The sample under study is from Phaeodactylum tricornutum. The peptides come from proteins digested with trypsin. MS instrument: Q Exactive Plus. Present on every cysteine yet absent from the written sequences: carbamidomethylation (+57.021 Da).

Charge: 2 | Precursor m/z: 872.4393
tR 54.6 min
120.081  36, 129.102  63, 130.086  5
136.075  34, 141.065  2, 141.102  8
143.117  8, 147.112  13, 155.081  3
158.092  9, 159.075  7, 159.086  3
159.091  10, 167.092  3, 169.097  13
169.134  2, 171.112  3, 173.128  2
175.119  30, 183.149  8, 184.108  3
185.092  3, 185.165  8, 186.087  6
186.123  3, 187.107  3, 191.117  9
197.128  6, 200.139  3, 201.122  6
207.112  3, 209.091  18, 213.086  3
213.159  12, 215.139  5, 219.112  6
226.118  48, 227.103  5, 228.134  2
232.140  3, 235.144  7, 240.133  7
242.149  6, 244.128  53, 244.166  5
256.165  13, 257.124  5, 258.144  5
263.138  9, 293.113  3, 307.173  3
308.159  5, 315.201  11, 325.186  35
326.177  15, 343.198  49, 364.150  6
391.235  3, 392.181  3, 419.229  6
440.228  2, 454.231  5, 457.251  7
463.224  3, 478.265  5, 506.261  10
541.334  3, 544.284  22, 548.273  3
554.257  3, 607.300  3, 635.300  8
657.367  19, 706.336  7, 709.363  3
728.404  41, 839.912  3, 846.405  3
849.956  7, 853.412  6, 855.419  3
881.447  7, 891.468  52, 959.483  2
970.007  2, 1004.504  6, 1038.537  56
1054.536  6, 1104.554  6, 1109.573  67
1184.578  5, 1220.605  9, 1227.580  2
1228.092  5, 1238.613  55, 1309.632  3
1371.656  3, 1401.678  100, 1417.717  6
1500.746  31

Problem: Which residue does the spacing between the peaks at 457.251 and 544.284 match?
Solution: gap=87.033; residue=serine (S); residue mass=87.032

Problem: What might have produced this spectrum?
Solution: DKVYEAFYALSNPAR 0.99

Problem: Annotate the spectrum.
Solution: 1401.678 [b_12], 1109.573 [y_10], 1038.537 [y_9], 1238.613 [y_11], 244.128 [b_2], 891.468 [y_8], 343.198 [b_3], 226.118 [b_2-18], 728.404 [y_7], 120.081 [Imm-F], 325.186 [b_3-18], 136.075 [Imm-Y], 1500.746 [y_13], 175.119 [y_1], 544.284 [y_5], 657.367 [y_6], 169.097 [int(PA)], 315.201 [a_3], 506.261 [b_4], 263.138 [int(VY)], 1220.605 [y_11-18], 191.117 [int(AF-28)], 158.092 [y_1-17], 141.102 [int(PA-28)], 635.300 [b_5], 457.251 [y_4], 706.336 [b_6], 235.144 [int(VY-28)], 201.122 [int(LS)], 853.412 [b_7], 219.112 [int(AF)], 364.150 [int(YEA)], 227.103 [b_2-17], 478.265 [a_4], 293.113 [int(YE)], 392.181 [int(VYE)], 391.235 [int(KVY)], 173.128 [int(LS-28)], 440.228 [y_4-17]